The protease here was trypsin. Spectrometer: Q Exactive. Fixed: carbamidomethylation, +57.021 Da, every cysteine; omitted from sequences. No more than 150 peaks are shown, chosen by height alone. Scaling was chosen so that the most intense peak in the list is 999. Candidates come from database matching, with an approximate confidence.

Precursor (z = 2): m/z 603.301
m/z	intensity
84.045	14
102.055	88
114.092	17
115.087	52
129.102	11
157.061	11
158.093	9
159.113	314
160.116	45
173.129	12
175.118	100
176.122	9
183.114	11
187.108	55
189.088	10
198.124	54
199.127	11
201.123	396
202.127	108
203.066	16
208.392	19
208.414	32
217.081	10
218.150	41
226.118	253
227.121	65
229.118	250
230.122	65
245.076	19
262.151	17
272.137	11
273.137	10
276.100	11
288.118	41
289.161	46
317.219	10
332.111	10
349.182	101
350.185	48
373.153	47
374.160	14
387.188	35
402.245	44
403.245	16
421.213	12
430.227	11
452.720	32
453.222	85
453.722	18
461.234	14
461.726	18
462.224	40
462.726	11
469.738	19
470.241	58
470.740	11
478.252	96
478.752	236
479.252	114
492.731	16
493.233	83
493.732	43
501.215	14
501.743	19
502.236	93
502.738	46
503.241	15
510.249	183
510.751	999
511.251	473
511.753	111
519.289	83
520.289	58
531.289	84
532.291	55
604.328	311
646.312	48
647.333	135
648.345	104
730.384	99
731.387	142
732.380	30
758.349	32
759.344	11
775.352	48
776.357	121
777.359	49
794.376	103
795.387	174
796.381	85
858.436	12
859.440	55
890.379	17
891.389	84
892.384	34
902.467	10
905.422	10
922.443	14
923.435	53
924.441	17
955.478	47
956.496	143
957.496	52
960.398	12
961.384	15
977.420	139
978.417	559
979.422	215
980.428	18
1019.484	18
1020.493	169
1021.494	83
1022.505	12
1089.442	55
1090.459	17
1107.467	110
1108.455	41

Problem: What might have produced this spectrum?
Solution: SVPQM(+15.99)QGISSR
Certainty: secure, 99%

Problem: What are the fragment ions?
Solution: 84.045 immonium Q-NH3, 158.093 y1-NH3, 159.113 a2, 160.116 a2 isotope, 175.118 y1, 176.122 y1 isotope, 187.108 b2, 262.151 y2, 349.182 y3, 350.185 y3 isotope, 452.720 y8-H2O++, 461.726 y8++, 478.252 y9-CH4SO++, 501.743 y9-NH3++, 510.249 y9++, 519.289 y5, 520.289 y5 isotope, 730.384 y7-CH4SO, 794.376 y7, 905.422 y8-NH3, 922.443 y8, 1019.484 y9
Looks chimeric with: VESDEDEINR, charge 2, m/z 603.27; its peaks: 229.118 b2, 289.161 y2, 402.245 y3, 531.289 y4, 646.312 y5, 775.352 y6, 890.379 y7, 977.420 y8